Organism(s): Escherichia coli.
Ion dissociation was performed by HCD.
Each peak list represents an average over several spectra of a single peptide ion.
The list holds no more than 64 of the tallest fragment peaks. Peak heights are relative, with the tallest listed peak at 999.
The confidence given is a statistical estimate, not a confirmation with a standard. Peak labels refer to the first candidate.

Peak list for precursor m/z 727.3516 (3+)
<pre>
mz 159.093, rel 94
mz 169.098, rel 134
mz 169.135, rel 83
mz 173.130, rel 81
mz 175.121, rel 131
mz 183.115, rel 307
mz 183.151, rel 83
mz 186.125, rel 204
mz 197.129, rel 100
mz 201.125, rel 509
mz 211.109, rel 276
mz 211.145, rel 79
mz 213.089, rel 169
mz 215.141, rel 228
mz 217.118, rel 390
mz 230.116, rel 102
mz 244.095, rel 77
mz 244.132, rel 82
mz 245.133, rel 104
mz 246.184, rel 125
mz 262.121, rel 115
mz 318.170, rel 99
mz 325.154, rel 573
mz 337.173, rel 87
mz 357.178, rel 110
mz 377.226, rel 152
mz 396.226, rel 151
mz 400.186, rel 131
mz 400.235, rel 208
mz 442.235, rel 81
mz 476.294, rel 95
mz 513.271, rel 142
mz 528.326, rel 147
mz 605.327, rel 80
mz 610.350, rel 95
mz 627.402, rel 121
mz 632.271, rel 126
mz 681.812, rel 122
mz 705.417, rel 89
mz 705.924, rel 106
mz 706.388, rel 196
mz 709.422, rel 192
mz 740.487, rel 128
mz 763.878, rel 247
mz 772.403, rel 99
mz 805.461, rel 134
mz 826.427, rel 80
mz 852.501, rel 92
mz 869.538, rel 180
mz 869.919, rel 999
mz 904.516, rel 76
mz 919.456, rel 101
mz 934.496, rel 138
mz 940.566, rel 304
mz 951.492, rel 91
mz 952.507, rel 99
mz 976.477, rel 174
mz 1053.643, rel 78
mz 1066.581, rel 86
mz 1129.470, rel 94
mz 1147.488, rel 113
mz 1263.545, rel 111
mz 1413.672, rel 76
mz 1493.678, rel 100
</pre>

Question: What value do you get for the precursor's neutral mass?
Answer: 2179.033 Da = 3 × (m/z − 1.00728).

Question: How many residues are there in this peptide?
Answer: It has 20 residues.

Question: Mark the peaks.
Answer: 169.14: internal-VP-CO, 197.13: internal-VP, 201.13: a2, 211.11: b2-H2O, 213.09: internal-PD, 246.18: y2, 325.15: b3-H2O, 377.23: y3, 442.24: b4, 476.29: y4, 706.39: y6, 763.88: y14²⁺, 805.46: y7, 869.92: y16²⁺, 919.46: y17²⁺, 934.50: y8, 976.48: y18²⁺, 1129.47: b11-H2O, 1147.49: b11, 1413.67: y13

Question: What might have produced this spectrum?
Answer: EVNVPDIGGDEVEVTEVMVK and a sodium ion in place of a proton (+21.982 Da), position not fixed by the fragments (99%)

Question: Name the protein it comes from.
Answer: Dihydrolipoyllysine-residue acetyltransferase component of pyruvate dehydrogenase complex (aceF, P06959), residues 208 to 227.